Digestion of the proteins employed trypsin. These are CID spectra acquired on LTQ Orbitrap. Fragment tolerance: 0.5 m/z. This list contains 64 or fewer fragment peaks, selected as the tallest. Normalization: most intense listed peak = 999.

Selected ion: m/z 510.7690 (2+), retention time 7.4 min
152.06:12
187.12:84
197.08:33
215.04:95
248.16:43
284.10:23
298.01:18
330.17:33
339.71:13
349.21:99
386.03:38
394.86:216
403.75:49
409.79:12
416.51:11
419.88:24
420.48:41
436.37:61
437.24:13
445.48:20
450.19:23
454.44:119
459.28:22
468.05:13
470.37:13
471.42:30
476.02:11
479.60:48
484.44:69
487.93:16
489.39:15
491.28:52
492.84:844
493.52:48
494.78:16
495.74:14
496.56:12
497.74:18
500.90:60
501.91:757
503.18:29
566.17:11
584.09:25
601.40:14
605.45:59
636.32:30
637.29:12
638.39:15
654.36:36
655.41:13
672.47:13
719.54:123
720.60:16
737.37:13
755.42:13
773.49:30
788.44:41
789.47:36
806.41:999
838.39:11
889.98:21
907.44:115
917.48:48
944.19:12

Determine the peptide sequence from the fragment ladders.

Taking the precursor at m/z 510.7690 with its charge of 2+, we get a neutral mass of 1019.523 Da.

In the y series, reading runs from the C-terminus and begins at water plus a proton (19.018):
y2 248.16: +229.14 = perhaps D + N, or K/Q + T (order unknown)
y3 349.21: +101.05 = T
y5 491.28: +142.07 = a gap consistent with A + A
y6 605.45: +114.17 = N
y7 719.54: +114.09 = N
y8 806.41: +86.87 = S
y9 907.44: +101.03 = T
The last y ion falls 113.09 short of MH+, which corresponds to L/I

b series | from N-terminus | start H+ (1.007):
b2 215.04: +214.03 = perhaps D + V, or L/I + T (order unknown)
b? 773.49: +558.45 = a gap that this step does not resolve
Final b -> MH+ less water: 229.03 = perhaps D + N, or K/Q + T (order unknown)

From these steps alone: LTSNN<142.07>T<229.14>. I and L are not distinguished.

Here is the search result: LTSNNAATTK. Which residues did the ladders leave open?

AA weighs 142.074, for the gap of 142.07.
TK weighs 229.143, for the gap of 229.14.
Total: 1019.525 Da calculated, 1019.523 Da from the precursor.

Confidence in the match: 99%
Assignments:
  806.41 y_8
  501.91 parent-18(2+)
  394.86 y_8-18(2+)
  719.54 y_7
  454.44 y_9(2+)
  907.44 y_9
  349.21 y_3
  215.04 b_2
  187.12 a_2
  605.45 y_6
  491.28 y_5
  403.75 y_8(2+)
  248.16 y_2
  788.44 y_8-18
  654.36 b_7-18
  197.08 b_2-18
  773.49 b_8
  284.10 b_3-18
  720.60 y_7 iso1